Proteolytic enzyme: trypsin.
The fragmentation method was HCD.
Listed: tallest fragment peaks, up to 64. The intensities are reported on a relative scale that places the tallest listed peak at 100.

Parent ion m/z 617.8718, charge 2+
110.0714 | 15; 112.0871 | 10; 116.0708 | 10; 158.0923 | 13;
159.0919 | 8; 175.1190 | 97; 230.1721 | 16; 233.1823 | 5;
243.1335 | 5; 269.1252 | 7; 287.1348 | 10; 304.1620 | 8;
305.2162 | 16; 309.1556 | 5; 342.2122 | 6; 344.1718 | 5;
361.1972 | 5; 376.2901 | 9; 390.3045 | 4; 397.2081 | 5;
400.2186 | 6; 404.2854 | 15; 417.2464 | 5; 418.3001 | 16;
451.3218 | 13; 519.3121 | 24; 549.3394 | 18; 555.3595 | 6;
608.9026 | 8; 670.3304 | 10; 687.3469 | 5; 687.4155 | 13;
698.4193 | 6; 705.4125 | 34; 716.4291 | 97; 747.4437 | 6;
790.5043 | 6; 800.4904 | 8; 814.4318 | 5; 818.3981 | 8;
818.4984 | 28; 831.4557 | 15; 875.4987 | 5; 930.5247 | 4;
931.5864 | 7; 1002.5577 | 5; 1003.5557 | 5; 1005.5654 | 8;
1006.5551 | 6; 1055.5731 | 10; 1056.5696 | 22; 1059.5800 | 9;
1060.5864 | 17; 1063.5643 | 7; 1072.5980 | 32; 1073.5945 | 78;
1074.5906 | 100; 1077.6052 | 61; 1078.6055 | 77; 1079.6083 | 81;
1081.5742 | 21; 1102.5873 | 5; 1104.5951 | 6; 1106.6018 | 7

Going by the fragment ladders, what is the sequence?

The precursor's neutral mass is 1233.729 Da, given m/z 617.8718 and charge 2+.

The y ladder begins at 19.018 (water plus a proton) and is read from the C-terminus:
y1 175.1190: +156.1012 = R
y2 304.1620: +129.0430 = E
y3 417.2464: +113.0844 = L/I
y ion 716.4291: +299.1827 = perhaps L/I + W (order unknown)
y ion 831.4557: +115.0266 = D
Spacing between the final y ion and MH+: 403.28 = V with the terminal +304.21

The b ions, taken from the N-terminus, build up from a proton (1.007):
b1 404.2854: +403.2781 = V with the terminal +304.21
b2 519.3121: +115.0267 = D
b4 705.4125: +186.1004 = perhaps S + V (order unknown)
b5 818.4984: +113.0859 = L/I
b6 931.5864: +113.0880 = L/I
Subtract the last b ion from the whole peptide (MH+, less water): 285.14 = perhaps E + R, or V + W (order unknown)

These steps get as far as [+304.2071]-VD(186.1004 Da)LLER, leaving the gaps open. L is written for L/I.

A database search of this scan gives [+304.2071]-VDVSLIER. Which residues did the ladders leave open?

VS weighs 186.100, for the gap of 186.1004.
Total: 1233.725 Da calculated, 1233.729 Da from the precursor.

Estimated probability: 99%
Fragment annotation: imm R-NH3 at 112.0871, y1-NH3 at 158.0923, y1 at 175.1190, y2-NH3 at 287.1348, y2 at 304.1620, cleaved tag at 305.2162, a1 at 376.2901, y3-NH3 at 400.2186, b1 at 404.2854, y3 at 417.2464, b2 at 519.3121, y6-H2O at 698.4193, b4 at 705.4125, y6 at 716.4291, a5 at 790.5043, b5-H2O at 800.4904, y7-NH3 at 814.4318, b5 at 818.4984, y7 at 831.4557, b6 at 931.5864